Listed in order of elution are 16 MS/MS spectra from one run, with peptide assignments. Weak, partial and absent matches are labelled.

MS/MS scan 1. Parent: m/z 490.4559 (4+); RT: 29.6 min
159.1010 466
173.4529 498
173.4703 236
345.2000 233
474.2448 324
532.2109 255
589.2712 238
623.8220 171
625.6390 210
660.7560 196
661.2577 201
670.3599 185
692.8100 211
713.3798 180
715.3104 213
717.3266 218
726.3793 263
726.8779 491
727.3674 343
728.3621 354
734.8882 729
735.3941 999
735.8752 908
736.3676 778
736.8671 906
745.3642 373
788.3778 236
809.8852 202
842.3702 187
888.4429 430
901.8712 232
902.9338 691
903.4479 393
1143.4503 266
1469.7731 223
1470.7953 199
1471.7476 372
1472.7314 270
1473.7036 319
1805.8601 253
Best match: QLDHESDDADREDEER, 90%
Modifications: none; Calculated mass: 1957.7886 Da; Precursor error: +3.0 ppm; Share of listed intensity explained: 11%; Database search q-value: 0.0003; Species: Mus musculus
Annotation:
159.1010 z1
532.2109 z4
661.2577 z5
660.7560 z11^2
842.3702 c7
1143.4503 c10

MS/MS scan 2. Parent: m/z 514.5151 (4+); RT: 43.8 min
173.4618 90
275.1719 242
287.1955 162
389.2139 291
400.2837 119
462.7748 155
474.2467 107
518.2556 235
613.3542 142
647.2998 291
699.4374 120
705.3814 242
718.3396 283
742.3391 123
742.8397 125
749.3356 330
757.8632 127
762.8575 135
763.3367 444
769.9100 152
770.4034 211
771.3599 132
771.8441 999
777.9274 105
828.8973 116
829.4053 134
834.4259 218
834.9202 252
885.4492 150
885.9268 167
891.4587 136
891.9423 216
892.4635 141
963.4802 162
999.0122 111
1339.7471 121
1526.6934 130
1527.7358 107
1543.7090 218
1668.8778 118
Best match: KENEEAEPSTAPGTPTLRK, 99%
Modifications: none; Calculated mass: 2054.0280 Da; Precursor error: +1.6 ppm; Share of listed intensity explained: 42%; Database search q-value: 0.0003; Species: Mus musculus
Annotation:
287.1955 z2
400.2837 z3
699.4374 z6
462.7748 z9^2
705.3814 z14^2
769.9100 z15^2
834.4259 z16^2
891.4587 z17^2
275.1719 c2
389.2139 c3
518.2556 c4
647.2998 c5
718.3396 c6
828.8973 c16^2
963.4802 c18^2
829.4053 c16^2 13C
834.9202 z16^2 13C

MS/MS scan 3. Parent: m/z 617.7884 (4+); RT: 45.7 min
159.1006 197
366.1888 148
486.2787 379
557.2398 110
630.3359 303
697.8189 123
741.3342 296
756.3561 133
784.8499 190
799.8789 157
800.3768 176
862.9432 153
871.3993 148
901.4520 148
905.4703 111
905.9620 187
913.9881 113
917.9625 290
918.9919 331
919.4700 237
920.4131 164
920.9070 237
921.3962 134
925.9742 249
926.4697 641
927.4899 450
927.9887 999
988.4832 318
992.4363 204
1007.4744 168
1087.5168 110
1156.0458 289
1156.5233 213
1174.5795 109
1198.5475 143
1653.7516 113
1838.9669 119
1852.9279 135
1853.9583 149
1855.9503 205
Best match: GTPGRGSSPSSSVYSSSNTVTC[Carbamidomethyl]HR, 90%
Modifications: carbamidomethylation on C22; Calculated mass: 2467.1146 Da; Precursor error: +4.0 ppm; Share of listed intensity explained: 39%; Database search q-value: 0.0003; Species: Mus musculus
Annotation:
159.1006 z1
557.2398 z4
871.3993 z7
697.8189 z12^2
741.3342 z13^2
784.8499 z14^2
920.4131 z17^2
992.4363 z19^2
486.2787 c5
630.3359 c7
901.4520 c10
988.4832 c11
1174.5795 c13
756.3561 c16^2
799.8789 c17^2
1007.4744 c21^2
800.3768 c17^2 13C
920.9070 z17^2 13C

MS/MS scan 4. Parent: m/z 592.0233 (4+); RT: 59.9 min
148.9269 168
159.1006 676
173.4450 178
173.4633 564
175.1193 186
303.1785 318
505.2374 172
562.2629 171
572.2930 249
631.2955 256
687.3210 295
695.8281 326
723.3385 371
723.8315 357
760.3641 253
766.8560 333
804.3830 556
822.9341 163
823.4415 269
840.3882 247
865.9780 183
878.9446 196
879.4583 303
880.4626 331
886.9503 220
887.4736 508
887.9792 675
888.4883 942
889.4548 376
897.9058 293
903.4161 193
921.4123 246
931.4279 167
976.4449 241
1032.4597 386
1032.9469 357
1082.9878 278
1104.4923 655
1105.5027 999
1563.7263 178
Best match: ERDSGLEDGRESPSFDTPSQR, 99%
Modifications: none; Calculated mass: 2364.0578 Da; Precursor error: +2.7 ppm; Share of listed intensity explained: 52%; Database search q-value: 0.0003; Species: Mus musculus
Annotation:
175.1193 y1
159.1006 z1
572.2930 z5
687.3210 z6
921.4123 z8
1105.5027 z10
695.8281 z12^2
931.4279 z17^2
1032.4597 z19^2
303.1785 c2
505.2374 c4
562.2629 c5
804.3830 c7
976.4449 c9
631.2955 c11^2
723.3385 c13^2
766.8560 c14^2
840.3882 c15^2
897.9058 c16^2
1104.4923 c20^2

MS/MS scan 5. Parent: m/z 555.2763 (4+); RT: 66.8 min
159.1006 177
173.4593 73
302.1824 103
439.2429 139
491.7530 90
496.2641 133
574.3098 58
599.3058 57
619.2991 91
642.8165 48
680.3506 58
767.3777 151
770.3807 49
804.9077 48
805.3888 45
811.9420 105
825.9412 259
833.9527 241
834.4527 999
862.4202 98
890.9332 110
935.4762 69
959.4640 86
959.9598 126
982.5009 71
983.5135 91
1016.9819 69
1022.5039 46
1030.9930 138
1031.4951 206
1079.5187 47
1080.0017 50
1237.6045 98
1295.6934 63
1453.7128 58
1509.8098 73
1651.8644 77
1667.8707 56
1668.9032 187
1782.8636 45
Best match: LGNHGSPSAPSQSSAVNMALHR, 90%
Modifications: none; Calculated mass: 2217.0709 Da; Precursor error: +2.3 ppm; Share of listed intensity explained: 47%; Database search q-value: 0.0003; Species: Mus musculus
Annotation:
159.1006 z1
982.5009 z9
491.7530 z9^2
599.3058 z11^2
642.8165 z12^2
770.3807 z15^2
862.4202 z17^2
890.9332 z18^2
959.4640 z19^2
302.1824 c3
439.2429 c4
496.2641 c5
680.3506 c7
767.3777 c8
935.4762 c10
1022.5039 c11
1237.6045 c13
619.2991 c13^2
1030.9930 c21^2
983.5135 z9+H
959.9598 z19^2 13C
1031.4951 c21^2 13C

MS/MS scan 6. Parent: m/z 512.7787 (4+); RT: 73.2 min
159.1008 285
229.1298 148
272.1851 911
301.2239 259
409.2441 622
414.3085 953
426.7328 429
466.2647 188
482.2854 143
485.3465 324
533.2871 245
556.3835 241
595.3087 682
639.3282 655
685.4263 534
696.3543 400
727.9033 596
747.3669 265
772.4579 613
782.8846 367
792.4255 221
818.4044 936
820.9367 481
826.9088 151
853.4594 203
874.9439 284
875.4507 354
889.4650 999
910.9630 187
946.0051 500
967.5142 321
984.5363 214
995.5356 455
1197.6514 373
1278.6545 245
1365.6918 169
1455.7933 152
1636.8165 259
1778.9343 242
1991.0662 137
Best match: VLALAAESDPNVRTEGHLR, 99%
Modifications: none; Calculated mass: 2047.0811 Da; Precursor error: +2.3 ppm; Share of listed intensity explained: 87%; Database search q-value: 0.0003
Annotation:
482.2854 y4
159.1008 z1
272.1851 z2
409.2441 z3
466.2647 z4
595.3087 z5
696.3543 z6
426.7328 z7^2
533.2871 z9^2
639.3282 z11^2
747.3669 z13^2
782.8846 z14^2
818.4044 z15^2
874.9439 z16^2
301.2239 c3
414.3085 c4
485.3465 c5
556.3835 c6
685.4263 c7
772.4579 c8
984.5363 c10
1197.6514 c12
727.9033 c14^2
792.4255 c15^2
820.9367 c16^2
889.4650 c17^2
946.0051 c18^2
1278.6545 z11+H
1365.6918 z12+H
1636.8165 z15+H
875.4507 z16^2 13C

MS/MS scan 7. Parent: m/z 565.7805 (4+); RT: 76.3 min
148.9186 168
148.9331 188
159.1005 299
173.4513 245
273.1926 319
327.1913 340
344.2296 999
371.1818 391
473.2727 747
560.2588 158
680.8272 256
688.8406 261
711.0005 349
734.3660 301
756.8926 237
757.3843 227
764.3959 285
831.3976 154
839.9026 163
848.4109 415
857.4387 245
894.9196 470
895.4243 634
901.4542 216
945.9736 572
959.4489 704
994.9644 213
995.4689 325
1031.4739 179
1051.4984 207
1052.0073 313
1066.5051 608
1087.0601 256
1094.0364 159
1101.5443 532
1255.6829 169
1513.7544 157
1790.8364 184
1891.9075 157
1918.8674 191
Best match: LAAAEQYHQILC[Carbamidomethyl]PGPSHDPR, 99%
Modifications: carbamidomethylation on C12; Calculated mass: 2259.0855 Da; Precursor error: +3.3 ppm; Share of listed intensity explained: 59%; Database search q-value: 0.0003; Species: Mus musculus
Annotation:
159.1005 z1
371.1818 z3
560.2588 z10^2
680.8272 z12^2
894.9196 z15^2
959.4489 z16^2
994.9644 z17^2
711.0005 z19^3
273.1926 c3
344.2296 c4
473.2727 c5
764.3959 c7
901.4542 c8
1255.6829 c11
756.8926 c13^2
945.9736 c17^2
1052.0073 c19^2
895.4243 z15^2 13C
995.4689 z17^2 13C

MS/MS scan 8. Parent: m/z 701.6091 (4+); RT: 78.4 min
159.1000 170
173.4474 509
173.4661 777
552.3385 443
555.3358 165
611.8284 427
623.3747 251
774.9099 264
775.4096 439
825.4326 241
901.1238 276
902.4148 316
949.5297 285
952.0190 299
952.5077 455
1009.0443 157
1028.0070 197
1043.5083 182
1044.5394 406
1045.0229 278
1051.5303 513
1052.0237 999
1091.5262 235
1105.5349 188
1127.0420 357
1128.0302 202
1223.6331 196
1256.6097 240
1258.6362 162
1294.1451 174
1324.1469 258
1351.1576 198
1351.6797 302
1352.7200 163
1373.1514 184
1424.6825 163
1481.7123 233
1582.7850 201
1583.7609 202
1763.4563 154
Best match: SNSPWQANRPTAPGTSWTPQAKPAPR, 90%
Modifications: none; Calculated mass: 2802.3950 Da; Precursor error: +4.4 ppm; Share of listed intensity explained: 43%; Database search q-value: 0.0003; Species: Mus musculus
Annotation:
159.1000 z1
552.3385 z5
623.3747 z6
949.5297 z9
611.8284 z11^2
774.9099 z15^2
825.4326 z16^2
952.0190 z18^2
1009.0443 z19^2
1044.5394 z20^2
902.4148 c8
1256.6097 c11
1424.6825 c13
1481.7123 c14
1582.7850 c15
1091.5262 c20^2
1127.0420 c21^2
775.4096 z15^2 13C

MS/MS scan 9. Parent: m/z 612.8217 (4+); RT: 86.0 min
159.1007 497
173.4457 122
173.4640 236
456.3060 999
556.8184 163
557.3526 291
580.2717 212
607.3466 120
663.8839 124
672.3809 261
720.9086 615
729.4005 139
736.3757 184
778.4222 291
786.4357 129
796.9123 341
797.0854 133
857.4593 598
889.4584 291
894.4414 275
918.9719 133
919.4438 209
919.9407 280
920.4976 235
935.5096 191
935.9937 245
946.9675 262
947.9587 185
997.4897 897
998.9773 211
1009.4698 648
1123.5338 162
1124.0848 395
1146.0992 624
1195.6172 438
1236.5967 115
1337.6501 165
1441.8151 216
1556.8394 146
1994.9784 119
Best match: SVDFNRGTDNITVRQGDTAILR, 99%
Modifications: none; Calculated mass: 2447.2517 Da; Precursor error: +2.4 ppm; Share of listed intensity explained: 73%; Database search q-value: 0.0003; Species: Mus musculus
Annotation:
159.1007 z1
456.3060 z4
557.3526 z5
672.3809 z6
729.4005 z7
857.4593 z8
556.8184 z10^2
607.3466 z11^2
663.8839 z12^2
720.9086 z13^2
778.4222 z14^2
935.5096 z17^2
580.2717 c5
736.3757 c6
894.4414 c8
1009.4698 c9
1236.5967 c11
1337.6501 c12
796.9123 c14^2
889.4584 c16^2
946.9675 c17^2
997.4897 c18^2
1146.0992 c21^2
1441.8151 z13+H
1556.8394 z14+H

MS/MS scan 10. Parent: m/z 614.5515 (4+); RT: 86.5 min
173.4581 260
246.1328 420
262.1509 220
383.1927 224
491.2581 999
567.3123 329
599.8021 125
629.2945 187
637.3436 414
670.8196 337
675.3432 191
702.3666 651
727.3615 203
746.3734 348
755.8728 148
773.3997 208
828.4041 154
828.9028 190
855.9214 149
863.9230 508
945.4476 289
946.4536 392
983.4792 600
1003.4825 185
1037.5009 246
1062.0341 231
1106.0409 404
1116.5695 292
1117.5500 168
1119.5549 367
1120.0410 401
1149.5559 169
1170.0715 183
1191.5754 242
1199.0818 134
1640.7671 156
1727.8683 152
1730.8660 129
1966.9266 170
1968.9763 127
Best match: TTDRSPAAEGLVPC[Carbamidomethyl]GSLC[Carbamidomethyl]IAHSR, 90%
Modifications: carbamidomethylation on C14 and carbamidomethylation on C18; Calculated mass: 2454.1744 Da; Precursor error: +1.0 ppm; Share of listed intensity explained: 54%; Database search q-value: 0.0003; Species: Mus musculus
Annotation:
262.1509 y2
246.1328 z2
383.1927 z3
567.3123 z5
670.8196 z12^2
727.3615 z13^2
755.8728 z14^2
855.9214 z16^2
983.4792 z19^2
491.2581 c4
675.3432 c6
746.3734 c7
946.4536 c9
1003.4825 c10
1116.5695 c11
945.4476 c18^2
1037.5009 c20^2
1106.0409 c21^2
1149.5559 c22^2

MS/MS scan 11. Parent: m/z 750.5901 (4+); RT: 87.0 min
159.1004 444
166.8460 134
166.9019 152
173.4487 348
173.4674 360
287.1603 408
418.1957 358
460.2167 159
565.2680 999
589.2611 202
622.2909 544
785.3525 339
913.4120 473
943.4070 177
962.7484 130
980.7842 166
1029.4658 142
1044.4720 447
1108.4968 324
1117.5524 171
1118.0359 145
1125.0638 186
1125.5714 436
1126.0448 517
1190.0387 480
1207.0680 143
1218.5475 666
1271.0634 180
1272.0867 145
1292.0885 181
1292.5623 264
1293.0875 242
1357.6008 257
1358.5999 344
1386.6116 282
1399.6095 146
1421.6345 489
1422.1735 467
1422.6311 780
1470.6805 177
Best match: VDGGGGEEPAGSFEDAEGPRRQYGFMQR, 90%
Modifications: none; Calculated mass: 2998.3264 Da; Precursor error: +1.6 ppm; Share of listed intensity explained: 56%; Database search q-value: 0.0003; Species: Mus musculus
Annotation:
159.1004 z1
287.1603 z2
418.1957 z3
565.2680 z4
622.2909 z5
785.3525 z6
913.4120 z7
1029.4658 z17^2
1271.0634 z22^2
460.2167 c6
589.2611 c7
943.4070 c11
1044.4720 c21^2
1108.4968 c22^2
1190.0387 c23^2
1218.5475 c24^2
1292.0885 c25^2
1357.6008 c26^2
1421.6345 c27^2

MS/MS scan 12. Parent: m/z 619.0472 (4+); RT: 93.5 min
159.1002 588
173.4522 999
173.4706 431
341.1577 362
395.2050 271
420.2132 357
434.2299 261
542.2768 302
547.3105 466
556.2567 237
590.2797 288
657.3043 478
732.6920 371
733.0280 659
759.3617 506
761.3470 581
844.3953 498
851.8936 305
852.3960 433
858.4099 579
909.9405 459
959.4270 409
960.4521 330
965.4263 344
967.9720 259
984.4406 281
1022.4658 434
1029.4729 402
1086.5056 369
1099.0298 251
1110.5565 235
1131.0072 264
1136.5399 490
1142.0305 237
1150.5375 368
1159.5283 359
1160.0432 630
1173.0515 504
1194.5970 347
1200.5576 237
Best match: ADHSQTQGSLHLPTAPC[Carbamidomethyl]NFTYK, 90%
Modifications: carbamidomethylation on C17; Calculated mass: 2472.1492 Da; Precursor error: +4.2 ppm; Share of listed intensity explained: 17%; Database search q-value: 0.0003; Species: Mus musculus
Annotation:
395.2050 z3
542.2768 z4
984.4406 z8
341.1577 c3
556.2567 c5
657.3043 c6
590.2797 c11^2
909.9405 c17^2

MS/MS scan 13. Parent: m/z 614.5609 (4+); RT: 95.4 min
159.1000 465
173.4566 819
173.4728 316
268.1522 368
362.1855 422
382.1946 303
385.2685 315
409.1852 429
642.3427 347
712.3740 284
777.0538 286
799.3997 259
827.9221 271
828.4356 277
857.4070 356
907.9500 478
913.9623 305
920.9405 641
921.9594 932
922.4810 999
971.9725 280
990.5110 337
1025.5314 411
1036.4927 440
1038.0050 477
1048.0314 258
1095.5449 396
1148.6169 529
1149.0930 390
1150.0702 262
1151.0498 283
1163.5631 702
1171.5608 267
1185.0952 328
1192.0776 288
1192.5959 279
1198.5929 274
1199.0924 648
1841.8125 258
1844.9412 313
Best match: ALC[Carbamidomethyl]DHTAAGPDQLSFQRGELLR, 90%
Modifications: carbamidomethylation on C3; Calculated mass: 2454.2074 Da; Precursor error: +2.9 ppm; Share of listed intensity explained: 18%; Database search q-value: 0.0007; Species: Mus musculus
Annotation:
159.1000 z1
385.2685 z3
990.5110 z18^2
1048.0314 z19^2
362.1855 c3
857.4070 c8
971.9725 c18^2
1036.4927 c19^2

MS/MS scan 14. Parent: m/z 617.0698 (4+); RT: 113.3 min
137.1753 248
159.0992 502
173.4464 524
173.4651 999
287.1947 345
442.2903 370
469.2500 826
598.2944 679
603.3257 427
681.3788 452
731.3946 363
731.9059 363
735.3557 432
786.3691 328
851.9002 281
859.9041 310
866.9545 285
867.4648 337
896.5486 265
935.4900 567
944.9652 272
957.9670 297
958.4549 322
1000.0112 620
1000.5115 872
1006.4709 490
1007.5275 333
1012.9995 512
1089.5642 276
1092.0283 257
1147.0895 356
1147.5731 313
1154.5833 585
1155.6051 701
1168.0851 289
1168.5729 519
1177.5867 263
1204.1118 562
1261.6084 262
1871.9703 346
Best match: SADWTEELGVRTPGAGGSVHLLGR, 60%
Annotation:
159.0992 z1
442.2903 z4
603.3257 z13^2
681.3788 z14^2
1261.6084 c11
1012.9995 c20^2
1154.5833 c23^2

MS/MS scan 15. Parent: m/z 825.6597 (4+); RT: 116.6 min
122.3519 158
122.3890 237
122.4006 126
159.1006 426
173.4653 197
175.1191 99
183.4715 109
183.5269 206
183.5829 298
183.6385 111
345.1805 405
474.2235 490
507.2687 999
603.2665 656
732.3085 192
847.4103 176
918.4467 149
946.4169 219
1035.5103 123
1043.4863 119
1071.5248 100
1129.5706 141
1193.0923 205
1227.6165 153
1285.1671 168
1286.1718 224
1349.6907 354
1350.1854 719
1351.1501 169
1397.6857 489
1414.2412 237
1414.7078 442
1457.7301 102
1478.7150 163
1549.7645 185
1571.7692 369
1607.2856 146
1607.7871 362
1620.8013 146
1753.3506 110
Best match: ADFREPNAQVSRPIPDIGGGYIPTEEEWR, 90%
Modifications: none; Calculated mass: 3298.6007 Da; Precursor error: +2.7 ppm; Share of listed intensity explained: 59%; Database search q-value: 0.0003; Species: Mus musculus
Annotation:
175.1191 y1
159.1006 z1
345.1805 z2
474.2235 z3
603.2665 z4
732.3085 z5
1043.4863 z8
1227.6165 z22^2
1397.6857 z25^2
1071.5248 z28^3
507.2687 c4
847.4103 c7
918.4467 c8
1129.5706 c21^2
1285.1671 c24^2
1349.6907 c25^2
1571.7692 c28^2
1350.1854 c25^2 13C

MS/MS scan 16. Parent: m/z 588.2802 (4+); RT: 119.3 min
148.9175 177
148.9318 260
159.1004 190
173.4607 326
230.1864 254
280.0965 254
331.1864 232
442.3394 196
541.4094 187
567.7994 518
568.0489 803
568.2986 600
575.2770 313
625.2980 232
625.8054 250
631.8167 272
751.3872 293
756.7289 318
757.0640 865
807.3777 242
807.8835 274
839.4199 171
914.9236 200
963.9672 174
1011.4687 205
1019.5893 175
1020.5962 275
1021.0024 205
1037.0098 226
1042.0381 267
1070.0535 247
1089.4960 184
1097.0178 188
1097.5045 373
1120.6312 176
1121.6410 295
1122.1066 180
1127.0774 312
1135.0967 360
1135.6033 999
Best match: DM[Oxidation]FFTLSVDRYSFPSGHATR, 60%
Annotation:
159.1004 z1
331.1864 z3
631.8167 z11^2
280.0965 c2
1089.4960 c9
1097.0178 c19^2

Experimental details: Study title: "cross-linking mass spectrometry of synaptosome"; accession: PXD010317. The material is from Mus musculus. Synaptosomes/microsomes isolated by sucrose-gradient centrifugation, cross-linked with 1 mM DSSO, reduced, alkylated, Lys-C/trypsin digested, SCX fractionated; C18 reversed-phase LC on Orbitrap with CID-MS2-MS3-ETD-MS2 acquisition. Conditions of this sample: run type: fraction series; strain: C57BL/6; material: cerebellum; extract: synaptosome fraction; treatment: DSSO cross-linking; fraction: SCX fraction 18. Protein digestion was performed with trypsin. Which instrument and fragmentation? LTQ Orbitrap Elite and ETD.